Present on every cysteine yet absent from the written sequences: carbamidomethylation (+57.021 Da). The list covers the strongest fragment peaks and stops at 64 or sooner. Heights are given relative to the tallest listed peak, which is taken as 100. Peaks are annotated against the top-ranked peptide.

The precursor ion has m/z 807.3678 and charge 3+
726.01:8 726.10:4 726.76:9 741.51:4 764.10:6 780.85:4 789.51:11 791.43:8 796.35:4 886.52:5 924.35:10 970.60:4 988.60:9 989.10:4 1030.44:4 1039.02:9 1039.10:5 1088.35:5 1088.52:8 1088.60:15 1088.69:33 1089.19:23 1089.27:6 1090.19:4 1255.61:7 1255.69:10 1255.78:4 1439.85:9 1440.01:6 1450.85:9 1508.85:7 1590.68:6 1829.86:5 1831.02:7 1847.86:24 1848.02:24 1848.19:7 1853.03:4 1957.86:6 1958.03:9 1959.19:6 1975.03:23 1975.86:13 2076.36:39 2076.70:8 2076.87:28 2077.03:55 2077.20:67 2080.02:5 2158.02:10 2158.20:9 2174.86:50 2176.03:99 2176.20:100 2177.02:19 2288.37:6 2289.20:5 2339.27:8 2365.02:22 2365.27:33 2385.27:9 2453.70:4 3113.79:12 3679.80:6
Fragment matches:
mz,ion
726.10,y18+++
764.10,y19+++
924.35,y15++
988.60,y16++
1039.02,y17++
1088.69,y18++
1829.86,y15-H2O
1831.02,b15
1847.86,y15
1958.03,y16-H2O
1959.19,y16-H2O M+1
2077.20,y17
2158.02,y18-H2O
2176.20,y18
2177.02,y18 M+1
Peptide matches:
1) MIVTQDNQTYYDDENLSKDK (prob. 0.40)
Neutral mass: 2419.082 Da

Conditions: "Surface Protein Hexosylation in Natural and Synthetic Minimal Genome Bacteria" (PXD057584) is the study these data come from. Species listed for the study: Mycoplasmoides genitalium G37 and Mycoplasma mycoides subsp. capri str. GM12. Sample conditions: strain: JCVI-Syn3A; material: membrane-enriched cell fraction; genotype: synthetic minimal genome; medium: SP4 medium with 3 mg/mL maltose; time: stationary phase; extract: trypsin/Lys-C digest, C18 cleanup. For digestion, trypsin was used. The mass spectrometer was LTQ Orbitrap Velos Pro. The fragment scans are low resolution (about ±0.5 m/z).